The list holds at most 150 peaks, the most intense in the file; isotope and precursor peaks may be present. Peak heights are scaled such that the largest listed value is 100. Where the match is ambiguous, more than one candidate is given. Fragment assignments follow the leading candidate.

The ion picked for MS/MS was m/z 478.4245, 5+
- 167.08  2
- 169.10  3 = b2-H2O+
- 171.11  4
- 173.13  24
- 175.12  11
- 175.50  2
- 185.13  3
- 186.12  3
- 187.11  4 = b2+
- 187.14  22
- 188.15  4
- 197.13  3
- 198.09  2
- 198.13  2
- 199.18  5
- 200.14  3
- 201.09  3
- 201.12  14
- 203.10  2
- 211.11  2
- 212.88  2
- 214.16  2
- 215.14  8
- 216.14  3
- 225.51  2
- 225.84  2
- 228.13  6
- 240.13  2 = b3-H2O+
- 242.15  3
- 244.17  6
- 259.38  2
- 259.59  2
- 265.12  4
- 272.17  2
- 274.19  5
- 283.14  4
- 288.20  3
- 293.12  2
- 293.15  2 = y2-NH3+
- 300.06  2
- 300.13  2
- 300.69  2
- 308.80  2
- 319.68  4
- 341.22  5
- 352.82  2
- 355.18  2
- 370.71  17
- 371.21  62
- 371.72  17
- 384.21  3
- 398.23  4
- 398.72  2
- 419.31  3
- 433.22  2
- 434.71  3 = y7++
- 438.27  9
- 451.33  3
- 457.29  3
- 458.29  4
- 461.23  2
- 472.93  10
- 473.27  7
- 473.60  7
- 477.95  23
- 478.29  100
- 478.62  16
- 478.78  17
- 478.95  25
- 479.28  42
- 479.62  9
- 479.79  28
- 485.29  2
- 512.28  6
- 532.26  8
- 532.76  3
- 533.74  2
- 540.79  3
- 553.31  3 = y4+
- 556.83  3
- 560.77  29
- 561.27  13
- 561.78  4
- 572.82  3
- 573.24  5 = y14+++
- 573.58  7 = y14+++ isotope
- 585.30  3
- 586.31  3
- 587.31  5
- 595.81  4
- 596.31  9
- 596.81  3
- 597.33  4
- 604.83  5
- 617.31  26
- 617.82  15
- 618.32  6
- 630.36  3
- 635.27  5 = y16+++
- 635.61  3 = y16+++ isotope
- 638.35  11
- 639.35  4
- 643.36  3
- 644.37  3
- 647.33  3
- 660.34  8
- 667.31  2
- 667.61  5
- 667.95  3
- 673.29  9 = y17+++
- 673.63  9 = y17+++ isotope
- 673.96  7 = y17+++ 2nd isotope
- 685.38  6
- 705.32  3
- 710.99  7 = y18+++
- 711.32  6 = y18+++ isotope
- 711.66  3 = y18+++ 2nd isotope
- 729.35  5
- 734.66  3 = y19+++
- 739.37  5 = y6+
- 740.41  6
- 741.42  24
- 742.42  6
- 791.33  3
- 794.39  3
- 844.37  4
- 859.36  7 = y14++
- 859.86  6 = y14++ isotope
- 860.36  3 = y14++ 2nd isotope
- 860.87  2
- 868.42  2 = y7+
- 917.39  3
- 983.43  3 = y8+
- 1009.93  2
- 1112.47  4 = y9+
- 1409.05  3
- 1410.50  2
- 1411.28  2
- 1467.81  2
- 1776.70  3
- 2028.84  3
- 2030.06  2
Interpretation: VSALNSVHCEHVEDEGESRYK
Certainty: 90%
Modifications: none
Theoretical neutral mass: 2387.0812 Da
Precursor mass error: +2.1 ppm
Intensity explained: 11%
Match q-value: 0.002
Protein match: Acetyl-CoA carboxylase 1 (ACACA, Q13085)
Residues: 1761-1781
Protein's organism: Homo sapiens
Order not fixed by the main ion series: V1-S2, S6-V7, H8-V12, G16-E17, S18-K21

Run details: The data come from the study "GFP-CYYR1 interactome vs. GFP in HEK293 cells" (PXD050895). Source species: Homo sapiens. Sample conditions: strain: HEK293; material: cell lysate; extract: GFP-Trap affinity pull-down. The sample was digested using trypsin. Fragment spectra were generated by HCD and measured on Q Exactive HF-X.